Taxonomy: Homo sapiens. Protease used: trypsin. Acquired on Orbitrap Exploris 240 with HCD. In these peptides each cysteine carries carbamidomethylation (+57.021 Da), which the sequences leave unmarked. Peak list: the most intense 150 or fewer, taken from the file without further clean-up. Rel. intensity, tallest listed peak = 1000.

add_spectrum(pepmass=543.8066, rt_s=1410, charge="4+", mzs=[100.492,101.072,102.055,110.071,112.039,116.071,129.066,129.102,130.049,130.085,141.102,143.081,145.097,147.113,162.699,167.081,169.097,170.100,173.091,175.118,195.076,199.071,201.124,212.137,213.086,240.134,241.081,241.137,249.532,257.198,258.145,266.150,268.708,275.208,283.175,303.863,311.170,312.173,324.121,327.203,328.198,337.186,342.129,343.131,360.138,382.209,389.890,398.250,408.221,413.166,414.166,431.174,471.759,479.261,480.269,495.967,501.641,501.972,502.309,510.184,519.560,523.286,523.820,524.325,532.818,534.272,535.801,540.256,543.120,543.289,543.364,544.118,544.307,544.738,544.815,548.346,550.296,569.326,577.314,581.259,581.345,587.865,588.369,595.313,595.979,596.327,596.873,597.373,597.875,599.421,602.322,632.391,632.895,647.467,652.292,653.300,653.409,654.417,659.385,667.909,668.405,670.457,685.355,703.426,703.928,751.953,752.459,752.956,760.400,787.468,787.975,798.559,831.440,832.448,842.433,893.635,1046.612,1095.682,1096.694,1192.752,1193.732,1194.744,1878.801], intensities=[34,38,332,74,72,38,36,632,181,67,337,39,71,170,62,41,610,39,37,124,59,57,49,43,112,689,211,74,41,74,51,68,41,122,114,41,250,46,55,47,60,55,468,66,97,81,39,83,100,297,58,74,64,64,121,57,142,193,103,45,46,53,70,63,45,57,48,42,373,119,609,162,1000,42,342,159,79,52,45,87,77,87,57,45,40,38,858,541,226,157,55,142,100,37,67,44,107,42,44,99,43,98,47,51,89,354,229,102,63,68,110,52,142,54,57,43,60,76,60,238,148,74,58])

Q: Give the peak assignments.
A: y11 2+ = 596.873 | int. APA = 240.134 | y1-H2O = 129.102 | int. AP = 169.097 | y11 2+ iso1 = 597.373 | b3-H2O = 342.129 | y15 2+ = 751.953 | int. AP-CO = 141.102 | a1 = 102.055 | b4-H2O = 413.166 | int. APAA = 311.170 | y11 = 1192.752 | y15 2+ iso1 = 752.459 | y11 2+ iso2 = 597.875 | b2-H2O = 241.081 | y15 3+ iso1 = 501.972 | b1 = 130.049 | y1 = 147.113 | y10 2+ = 548.346 | y5 = 599.421 | y12 2+ = 632.391 | y15 3+ = 501.641 | y2 = 275.208 | y16 2+ iso1 = 787.975 | y15 3+ iso2 = 502.309 | y15 2+ iso2 = 752.956 | y12 2+ iso1 = 632.895 | int. PAAPA = 408.221 | y13 2+ = 667.909 | y6 = 670.457 | b3 = 360.138 | y11-H2O 2+ = 587.865 | b6-H2O = 581.259 | y11 3+ = 398.250 | y18 3+ = 581.345 | y10 = 1095.682 | int. APA iso1 = 241.137 | b4 = 431.174 | y2-H2O = 257.198 | int. TA-CO = 145.097 | int. APP = 266.150 | y16 2+ = 787.468 | b7-H2O = 652.292 | y1-NH3 = 130.085 | b3-H2O iso1 = 343.131 | int. PAAPAA = 479.261 | y10 iso1 = 1096.694 | b4-H2O iso1 = 414.166 | y11-H2O 2+ iso1 = 588.369 | int. PAAP = 337.186 | int. PPAEK = 523.286 | y7 = 798.559 | y14 2+ = 703.426 | int. EK = 258.145 | int. APAA iso1 = 312.173 | b7-H2O iso1 = 653.300 | y13 2+ iso1 = 668.405 | int. AP iso1 = 170.100 | int. AA = 143.081 | int. TA = 173.091

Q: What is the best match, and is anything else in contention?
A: (ac)-SETAPAAPAAAPPAEKAPVKKK
Assignment confidence: 99%

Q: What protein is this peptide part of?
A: Histone H1.2 (H1-2, P16403), residues 2 to 23.